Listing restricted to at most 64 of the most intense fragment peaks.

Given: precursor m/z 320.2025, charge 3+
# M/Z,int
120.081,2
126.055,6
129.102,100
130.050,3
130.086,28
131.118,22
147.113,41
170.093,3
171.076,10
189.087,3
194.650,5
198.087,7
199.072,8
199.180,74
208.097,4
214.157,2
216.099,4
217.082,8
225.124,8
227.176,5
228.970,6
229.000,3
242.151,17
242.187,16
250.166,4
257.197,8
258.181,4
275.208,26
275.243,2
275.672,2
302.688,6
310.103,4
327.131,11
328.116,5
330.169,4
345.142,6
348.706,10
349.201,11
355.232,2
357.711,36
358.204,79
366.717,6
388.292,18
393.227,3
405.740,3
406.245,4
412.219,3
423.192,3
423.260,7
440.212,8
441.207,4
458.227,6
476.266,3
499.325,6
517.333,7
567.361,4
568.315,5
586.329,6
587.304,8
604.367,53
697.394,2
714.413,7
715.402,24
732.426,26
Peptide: LIQSELKK - secure
PTMs: none; Molecular formula: C43H79N11O13; Calculated mass: 957.5859 Da; Error: -0.2 ppm; Share of listed intensity explained: 81%; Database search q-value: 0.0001; Neutral mass: 957.586 Da
Ion assignments: y1 +K 147.113, y2 +K 275.208, y3 +L 388.292, y3²⁺ 194.650, y4 +E 517.333, y5 +S 604.367, y5²⁺ 302.688, y6 +Q 732.426, y6²⁺ 366.717, y7²⁺ +I 423.260, b2 +LI 227.176, b3 +Q 355.232, y1-H2O 129.102, y1-NH3 130.086, y2-H2O 257.197, y2-NH3 258.181, y4-H2O 499.325, y4-H2O²⁺ 250.166, y6-H2O 714.413, y6-NH3 715.402, y6-H2O²⁺ 357.711, y6-NH3²⁺ 358.204, a2 199.180, SE-CO internal 189.087, QS-H2O internal 198.087, SE-H2O internal 199.072, IQ-CO internal 214.157, QS internal 216.099, SE internal 217.082, IQ internal 242.151, LK internal 242.187, QSE-H2O internal 327.131, QSE internal 345.142, IQSE internal 458.227

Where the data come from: Sample conditions: organism: Metallosphaera javensis; material: whole cells; treatment: none (host monoculture). Protease used: trypsin. Spectra from Orbitrap Exploris 480, fragmentation method HCD.